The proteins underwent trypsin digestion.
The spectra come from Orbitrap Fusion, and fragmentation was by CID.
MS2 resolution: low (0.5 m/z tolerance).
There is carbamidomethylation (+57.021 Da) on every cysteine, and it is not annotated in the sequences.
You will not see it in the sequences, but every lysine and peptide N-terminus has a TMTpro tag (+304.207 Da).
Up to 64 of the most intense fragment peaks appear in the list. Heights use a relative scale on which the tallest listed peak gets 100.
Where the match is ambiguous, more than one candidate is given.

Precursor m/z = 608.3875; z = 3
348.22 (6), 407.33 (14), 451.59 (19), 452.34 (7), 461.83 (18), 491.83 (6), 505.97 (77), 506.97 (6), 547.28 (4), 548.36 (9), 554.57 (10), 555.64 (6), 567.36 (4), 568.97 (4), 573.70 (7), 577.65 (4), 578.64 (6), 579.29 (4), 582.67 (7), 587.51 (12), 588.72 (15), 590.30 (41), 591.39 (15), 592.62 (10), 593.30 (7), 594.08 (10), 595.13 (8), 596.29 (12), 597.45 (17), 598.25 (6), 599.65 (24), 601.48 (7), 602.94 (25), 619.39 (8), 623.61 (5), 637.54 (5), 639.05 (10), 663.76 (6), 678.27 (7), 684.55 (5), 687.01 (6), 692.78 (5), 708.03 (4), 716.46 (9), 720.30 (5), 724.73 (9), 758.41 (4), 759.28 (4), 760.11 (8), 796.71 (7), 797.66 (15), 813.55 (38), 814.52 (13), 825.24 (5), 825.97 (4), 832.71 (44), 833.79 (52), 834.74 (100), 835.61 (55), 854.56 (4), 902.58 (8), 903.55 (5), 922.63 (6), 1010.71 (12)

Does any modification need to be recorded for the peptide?
No, none.

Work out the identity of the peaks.
m/z 451.59: y1 +K
m/z 619.39: y3 +PA
m/z 716.46: y4 +P
m/z 813.55: y5 +P
m/z 407.33: y5^2+
m/z 623.61: y6^2+ +K
m/z 724.73: y8^2+ +TT
m/z 1010.71: b4
m/z 505.97: b4^2+
m/z 554.57: b5^2+ +P
m/z 602.94: b6^2+ +P
m/z 687.01: b8^2+ +PA
m/z 601.48: y3-H2O
m/z 594.08: b6-H2O^2+
m/z 348.22: a1
m/z 814.52: y5 iso1

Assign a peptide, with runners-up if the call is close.
ATTKPPPAK, 0.99

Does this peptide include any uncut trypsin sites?
No missed sites.

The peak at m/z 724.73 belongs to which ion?
m/z 724.73 is assigned as y8^2+, that is, the last 8 residues (TTKPPPAK), charge 2+.